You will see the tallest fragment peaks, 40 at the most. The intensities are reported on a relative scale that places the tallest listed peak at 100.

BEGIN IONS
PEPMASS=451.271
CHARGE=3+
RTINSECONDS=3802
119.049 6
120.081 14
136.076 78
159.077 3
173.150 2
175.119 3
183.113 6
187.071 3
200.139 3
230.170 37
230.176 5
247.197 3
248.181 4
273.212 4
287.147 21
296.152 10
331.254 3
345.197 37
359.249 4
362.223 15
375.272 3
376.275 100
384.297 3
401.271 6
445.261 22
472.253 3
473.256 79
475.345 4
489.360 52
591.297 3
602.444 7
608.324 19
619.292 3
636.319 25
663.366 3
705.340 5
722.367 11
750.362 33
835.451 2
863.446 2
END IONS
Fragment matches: 376.275 y1 | 473.256 b2 | 136.076 Y immonium | 489.360 y2 | 345.197 b1 | 230.170 cleaved tag | 750.362 b4 | 636.319 b3 | 608.324 a3 | 722.367 a4 | 602.444 y3 | 359.249 y1-NH3 | 619.292 b3-NH3 | 835.451 a5 | 863.446 b5
Putative peptide: [TMT6plex]-DQYNLLK[TMT6plex]
Match confidence: high, 99%
Modified residues: a TMT 6/10/11-plex tag on the N-terminus and a TMT 6/10/11-plex tag on K7 | Chemical formula: C56[13C]8H104N12[15N]2O17 | Calculated mass: 1350.7913 Da | Bonds covered: 6 of 6 | Organism: Homo sapiens

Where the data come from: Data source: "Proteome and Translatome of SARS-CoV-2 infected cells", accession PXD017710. Sample: Homo sapiens. Conditions of this sample: run type: fraction series; material: cells; fraction: 4. Cleavage enzyme: trypsin. MS2 spectra: HCD, acquired on Q Exactive HF.